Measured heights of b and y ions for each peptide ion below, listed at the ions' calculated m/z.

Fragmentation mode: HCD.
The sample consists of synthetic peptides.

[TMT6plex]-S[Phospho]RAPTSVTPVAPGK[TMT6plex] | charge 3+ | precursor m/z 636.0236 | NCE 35
265.679 = 25 y3^2; 301.197 = 6 y4^2; 350.731 = 1 y5^2; 376.276 = 18 y1; 399.258 = 4 y6^2
411.707 = 1 b5^2; 433.297 = 18 y2; 449.782 = 1 y7^2; 455.223 = 4 b6^2; 504.757 = 4 b7^2
530.350 = 100 y3; 555.281 = 8 b8^2; 601.387 = 40 y4; 624.307 = 1 b3; 653.342 = 5 b10^2
688.860 = 2 b11^2; 700.456 = 10 y5; 797.508 = 22 y6; 898.556 = 2 y7

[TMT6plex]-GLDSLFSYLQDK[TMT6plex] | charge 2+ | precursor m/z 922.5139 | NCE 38
287.192 = 18 b1; 376.276 = 100 y1; 400.276 = 15 b2; 491.303 = 22 y2; 515.303 = 93 b3
602.335 = 46 b4; 619.361 = 24 y3; 715.419 = 35 b5; 732.445 = 22 y4; 862.487 = 29 b6
895.509 = 12 y5; 949.519 = 29 b7; 982.541 = 22 y6; 1112.583 = 16 b8; 1129.609 = 14 y7
1225.667 = 14 b9; 1242.693 = 7 y8; 1329.725 = 13 y9; 1353.725 = 5 b10; 1444.752 = 3 y10
1468.752 = 14 b11

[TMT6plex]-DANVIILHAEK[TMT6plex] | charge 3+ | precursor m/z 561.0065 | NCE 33
345.197 = 2 b1; 357.211 = 93 y4^2; 376.276 = 21 y1; 413.753 = 19 y5^2; 416.234 = 2 b2
470.295 = 7 y6^2; 505.318 = 46 y2; 526.837 = 2 y7^2; 530.277 = 20 b3; 553.332 = 20 b8^2
576.355 = 100 y3; 588.851 = 11 b9^2; 629.346 = 58 b4; 653.372 = 4 b10^2; 713.414 = 50 y4
742.430 = 55 b5; 826.498 = 15 y5; 855.514 = 35 b6; 939.582 = 4 y6; 968.598 = 23 b7

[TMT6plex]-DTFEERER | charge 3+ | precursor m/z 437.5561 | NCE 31
175.119 = 22 y1; 230.635 = 17 y3^2; 295.156 = 100 y4^2; 304.162 = 8 y2; 345.197 = 18 b1
433.212 = 6 y6^2; 446.245 = 39 b2; 483.736 = 42 y7^2; 504.253 = 6 b6^2; 568.775 = 11 b7^2
589.305 = 1 y4; 593.313 = 22 b3; 722.356 = 31 b4; 851.398 = 4 b5

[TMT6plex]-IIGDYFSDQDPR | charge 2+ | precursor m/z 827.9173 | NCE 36
175.119 = 11 y1; 272.172 = 100 y2; 343.254 = 14 b1; 456.338 = 6 b2; 513.360 = 2 b3
515.257 = 3 y4; 628.387 = 16 b4; 791.450 = 5 b5; 938.518 = 3 b6; 1025.551 = 1 b7
1027.448 = 2 y8; 1140.578 = 6 b8; 1199.496 = 1 y10; 1268.636 = 1 b9; 1312.580 = 2 y11
1383.663 = 17 b10

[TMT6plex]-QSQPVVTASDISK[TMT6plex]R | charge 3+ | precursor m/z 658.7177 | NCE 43
175.119 = 32 y1; 266.692 = 2 y2^2; 310.208 = 4 y3^2; 358.229 = 44 b1; 366.750 = 50 y4^2
424.264 = 3 y5^2; 445.261 = 34 b2; 467.780 = 2 y6^2; 503.298 = 4 y7^2; 532.377 = 2 y2
553.822 = 5 y8^2; 573.319 = 100 b3; 603.356 = 7 y9^2; 619.409 = 4 y3; 670.372 = 6 b4
701.417 = 13 y11^2; 732.493 = 17 y4; 765.446 = 1 y12^2; 769.441 = 19 b5; 808.962 = 3 y13^2
847.520 = 4 y5; 868.509 = 4 b6; 900.517 = 3 b13^2; 934.552 = 6 y6; 969.557 = 2 b7
1005.589 = 7 y7; 1106.637 = 12 y8; 1205.705 = 8 y9; 1242.653 = 2 b10; 1304.774 = 1 y10
1401.826 = 7 y11

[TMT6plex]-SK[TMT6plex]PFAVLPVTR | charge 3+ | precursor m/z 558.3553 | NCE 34
175.119 = 67 y1; 236.648 = 3 y4^2; 276.167 = 5 y2; 293.190 = 1 y5^2; 317.202 = 13 b1
337.734 = 83 b2^2; 375.235 = 1 y3; 386.260 = 3 b3^2; 459.794 = 26 b4^2; 472.288 = 39 y4
495.313 = 57 b5^2; 544.847 = 100 b6^2; 585.372 = 17 y5; 601.389 = 87 b7^2; 649.915 = 4 b8^2
674.460 = 5 b2; 678.932 = 9 y10^2; 684.440 = 12 y6; 699.450 = 8 b9^2; 749.974 = 5 b10^2
755.477 = 11 y7; 902.546 = 3 y8; 989.618 = 1 b5; 999.599 = 19 y9; 1088.687 = 3 b6
1201.771 = 4 b7

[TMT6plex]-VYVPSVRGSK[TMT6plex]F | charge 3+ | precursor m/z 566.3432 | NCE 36
166.086 = 4 y1; 329.239 = 34 b1; 412.253 = 3 y5^2; 461.787 = 5 y6^2; 492.302 = 64 b2
515.816 = 17 b7^2; 523.344 = 13 y2; 553.830 = 28 y8^2; 587.843 = 2 b9^2; 591.370 = 100 b3
603.364 = 13 y9^2; 610.376 = 11 y3; 667.398 = 65 y4; 684.896 = 65 y10^2; 688.423 = 8 b4
775.455 = 33 b5; 823.499 = 3 y5; 874.524 = 7 b6; 1009.599 = 3 y7; 1106.652 = 36 y8
1205.720 = 3 y9; 1368.784 = 7 y10